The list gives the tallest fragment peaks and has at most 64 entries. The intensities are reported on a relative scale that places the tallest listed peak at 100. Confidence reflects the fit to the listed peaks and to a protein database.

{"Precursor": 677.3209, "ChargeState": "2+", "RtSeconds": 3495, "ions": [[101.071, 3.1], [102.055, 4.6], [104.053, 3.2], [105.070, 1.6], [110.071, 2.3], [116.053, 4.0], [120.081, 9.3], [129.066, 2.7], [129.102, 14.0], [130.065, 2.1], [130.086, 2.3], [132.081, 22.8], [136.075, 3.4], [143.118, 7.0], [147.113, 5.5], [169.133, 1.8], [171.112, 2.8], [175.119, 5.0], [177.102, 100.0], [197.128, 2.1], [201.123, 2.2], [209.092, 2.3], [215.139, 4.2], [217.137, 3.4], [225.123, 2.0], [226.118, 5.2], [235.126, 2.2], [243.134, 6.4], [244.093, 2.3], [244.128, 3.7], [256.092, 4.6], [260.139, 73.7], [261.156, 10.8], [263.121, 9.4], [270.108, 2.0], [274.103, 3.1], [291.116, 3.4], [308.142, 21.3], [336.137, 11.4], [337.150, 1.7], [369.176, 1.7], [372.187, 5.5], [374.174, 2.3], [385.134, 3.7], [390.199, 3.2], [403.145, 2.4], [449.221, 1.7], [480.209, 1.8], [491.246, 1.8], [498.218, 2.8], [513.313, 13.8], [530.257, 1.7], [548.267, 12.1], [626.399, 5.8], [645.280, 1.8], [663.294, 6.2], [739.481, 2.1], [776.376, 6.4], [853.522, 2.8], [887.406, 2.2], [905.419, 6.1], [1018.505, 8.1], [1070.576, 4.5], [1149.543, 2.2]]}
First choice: (cam)-FMIELDGTENK
ID confidence: fairly high, 90%
PTMs: carbamidomethylation on the N-terminus; Theoretical neutral mass: 1352.6282 Da; Error: -0.7 ppm; Source protein: Beta-enolase (Eno3, P21550); Residues: 93-103; Taxon: Mus musculus; Observed mass: 1352.627 Da; Order not fixed by the main ion series: none
What each peak is: y(1)+ = 147.113 | y(2)+ = 261.156 | y(3)+ = 390.199 | y(4)+ = 491.246 | y(5)+ = 548.267 | y(6)+ = 663.294 | y(7)+ = 776.376 | y(8)+ = 905.419 | y(9)+ = 1018.505 | y(10)+ = 1149.543 | b(2)+ = 336.137 | b(3)+ = 449.221 | y(1)-H2O+ = 129.102 | y(1)-NH3+ = 130.086 | y(2)-NH3+ = 244.128 | y(3)-H2O+ = 372.187 | y(5)-H2O+ = 530.257 | y(6)-H2O+ = 645.280 | y(8)-H2O+ = 887.406 | a(1)+ = 177.102 | a(2)+ = 308.142 | internal-IE-CO = 215.139 | internal-IE-H2O = 225.123 | internal-IE = 243.134 | internal-EN = 244.093 | internal-DGT-H2O = 256.092 | internal-DGT = 274.103 | internal-MIE = 374.174 | internal-DGTE = 403.145 | immonium E = 102.055 | immonium M = 104.053 | immonium F = 120.081

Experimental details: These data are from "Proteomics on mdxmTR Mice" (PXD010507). Organism: Mus musculus. Label-free proteomics of skeletal muscle from mdxmTR mice, a Duchenne muscular dystrophy model lacking dystrophin and the telomerase RNA component. Recorded for this sample: strain: mdxmTR; material: skeletal muscle. Proteins were digested with trypsin. The instrument was Q Exactive.